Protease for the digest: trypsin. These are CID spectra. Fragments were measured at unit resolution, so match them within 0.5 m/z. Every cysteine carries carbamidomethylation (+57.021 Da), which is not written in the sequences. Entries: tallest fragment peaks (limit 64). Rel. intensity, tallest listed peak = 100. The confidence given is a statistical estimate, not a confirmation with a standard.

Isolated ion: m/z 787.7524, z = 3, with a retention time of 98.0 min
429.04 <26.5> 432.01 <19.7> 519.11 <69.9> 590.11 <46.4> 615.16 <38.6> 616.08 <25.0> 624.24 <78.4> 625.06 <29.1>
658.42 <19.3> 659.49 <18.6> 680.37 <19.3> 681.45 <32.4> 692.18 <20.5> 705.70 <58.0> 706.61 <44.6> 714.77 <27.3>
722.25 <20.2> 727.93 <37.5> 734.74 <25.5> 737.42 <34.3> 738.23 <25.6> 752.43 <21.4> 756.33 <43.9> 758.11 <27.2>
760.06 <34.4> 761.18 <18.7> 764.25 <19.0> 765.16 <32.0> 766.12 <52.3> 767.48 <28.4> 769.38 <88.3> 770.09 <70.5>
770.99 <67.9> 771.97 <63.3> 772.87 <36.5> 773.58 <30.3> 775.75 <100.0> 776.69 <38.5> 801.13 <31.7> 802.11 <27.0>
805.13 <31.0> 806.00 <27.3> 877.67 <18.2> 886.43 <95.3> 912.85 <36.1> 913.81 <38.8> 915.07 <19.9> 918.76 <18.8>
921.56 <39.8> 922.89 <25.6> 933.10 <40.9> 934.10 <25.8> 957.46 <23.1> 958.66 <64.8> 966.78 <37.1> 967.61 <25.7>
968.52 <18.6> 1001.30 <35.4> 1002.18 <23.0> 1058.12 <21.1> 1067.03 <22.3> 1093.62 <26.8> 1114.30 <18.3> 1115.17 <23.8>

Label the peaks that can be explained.
b4 (429.04); y4 (432.01); y5 (519.11); y6 (590.11); y12++ (624.24); b12++ (658.42); b13++ (714.77); y14++ (737.42); b7 (801.13); y8 (805.13); b16++ (886.43); y17++ (918.76); y9 (933.10); y9 isotope (934.10); y18++ (966.78); b9 (1001.30); b9 isotope (1002.18); y20++ (1067.03); b10 (1114.30)

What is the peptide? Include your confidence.
IDLSPFQSLINSLQNTASSVAR, firm, 99%

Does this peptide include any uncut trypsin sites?
It has none.

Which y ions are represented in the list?
y4, y5, y6, y8, y9, y12, y14, y17, y18 and y20.